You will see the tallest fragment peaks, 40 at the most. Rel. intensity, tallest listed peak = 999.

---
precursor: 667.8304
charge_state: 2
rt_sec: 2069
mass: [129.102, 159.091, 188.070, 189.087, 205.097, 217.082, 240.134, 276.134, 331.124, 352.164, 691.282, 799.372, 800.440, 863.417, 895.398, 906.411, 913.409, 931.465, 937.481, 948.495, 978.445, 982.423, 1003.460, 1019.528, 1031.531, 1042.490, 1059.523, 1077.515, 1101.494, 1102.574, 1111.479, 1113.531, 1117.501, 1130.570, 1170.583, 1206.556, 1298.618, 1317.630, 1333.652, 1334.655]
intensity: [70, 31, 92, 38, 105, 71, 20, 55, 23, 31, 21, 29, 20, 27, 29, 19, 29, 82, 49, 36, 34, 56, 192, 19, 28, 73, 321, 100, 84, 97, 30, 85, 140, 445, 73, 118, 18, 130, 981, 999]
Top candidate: KEVDRTAMQAW
How sure: 99%
Mass error: +1.0 ppm | Intensity explained: 52% | Cleavages seen: 7 of 10 | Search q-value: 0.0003 | Protein: Protein transport protein Sec31A (SEC31A, O94979) | Protein positions: 4-14 | Organism: Homo sapiens | Stretches of unproven order: R5-M8
Interpreted peaks:
mz,ion
1334.66,precursor
1130.57,b(10)
1059.52,b(9)
1206.56,y(10)
205.10,y(1)
1077.52,y(9)
1113.53,b(10)-17
931.47,b(8)
1042.49,b(9)-17
276.13,y(2)
978.45,y(8)
159.09,imm. W
1031.53,a(9)
863.42,y(7)
240.13,b(2)-18

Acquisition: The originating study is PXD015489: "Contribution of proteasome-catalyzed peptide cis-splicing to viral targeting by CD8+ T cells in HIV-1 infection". Species sampled: Homo sapiens. The study asks whether proteasome-catalyzed peptide cis-splicing generates HLA class I-bound HIV-1 epitopes on infected cells. HLA-I peptides were immunoprecipitated from HIV-1-infected and uninfected human cell lines (C8166 T cells and CD4.221 single HLA allele transfectants) and sequenced de novo by LC-MS/MS to find spliced viral peptides. The sample: strain: C8166; material: T cell line cells; treatment: uninfected; extract: HLA class I-bound peptides (W6/32 immunoprecipitation). The peptides were not produced by a protease digestion step. The spectra were recorded on Orbitrap Fusion Lumos.